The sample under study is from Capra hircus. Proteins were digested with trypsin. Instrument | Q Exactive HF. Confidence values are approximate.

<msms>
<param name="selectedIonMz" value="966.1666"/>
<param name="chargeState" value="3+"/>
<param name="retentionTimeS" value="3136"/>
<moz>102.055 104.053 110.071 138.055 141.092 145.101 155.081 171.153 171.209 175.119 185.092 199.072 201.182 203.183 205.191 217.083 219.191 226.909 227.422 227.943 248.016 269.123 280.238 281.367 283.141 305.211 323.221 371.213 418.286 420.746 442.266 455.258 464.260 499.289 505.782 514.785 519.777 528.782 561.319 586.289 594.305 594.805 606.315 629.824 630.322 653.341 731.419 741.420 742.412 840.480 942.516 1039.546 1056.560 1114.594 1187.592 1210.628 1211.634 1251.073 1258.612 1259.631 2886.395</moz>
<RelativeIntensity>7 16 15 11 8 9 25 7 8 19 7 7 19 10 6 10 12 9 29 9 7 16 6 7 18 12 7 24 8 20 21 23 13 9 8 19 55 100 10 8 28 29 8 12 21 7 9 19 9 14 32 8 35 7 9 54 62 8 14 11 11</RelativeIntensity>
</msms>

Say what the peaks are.
175.119 (y1 +R), 561.319 (y4 +WTV), 731.419 (y6 +AV), 942.516 (y8 +PN), 1210.628 (y11 +PGN), 442.266 (b1 +[+304.2054]-H), 499.289 (b2 +G), 741.420 (b4 +LE), 371.213 (b4++), 840.480 (b5 +V), 420.746 (b5++), 464.260 (b6++ +S), 1056.560 (b7 +E), 528.782 (b7++), 1187.592 (b8 +M), 594.305 (b8++), 629.824 (b9++ +A), 1039.546 (y9-NH3), 455.258 (b6-H2O++), 519.777 (b7-H2O++), 155.081 (int(PG)), 199.072 (int(SE-H2O)), 217.083 (int(SE)), 269.123 (int(PGN)), 283.141 (int(PNA)), 102.055 (E immonium), 104.053 (M immonium), 110.071 (H immonium), 305.211 (whole tag), 594.805 (b8++ iso1), 1211.634 (y11 iso1)

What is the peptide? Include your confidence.
[+304.2054]-HGLEVSEMAVSELPGNPNAVWTVR (prob. 0.85); [+304.2054]-HGLEVSEMAVSELPNGPNAVWTVR (prob. 0.10)
The order of two neighbouring residues is in doubt.

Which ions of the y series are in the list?
y1, y4, y6, y8 and y11.

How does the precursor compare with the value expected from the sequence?
By calculation the m/z is 966.1691, which means an error of -2.6 ppm.

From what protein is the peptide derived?
Splicing factor 3B subunit 3 (SF3B3, A0A452FB80), residues 440 to 463 (other genes whose proteins hold it: 2).

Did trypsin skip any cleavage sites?
There are none.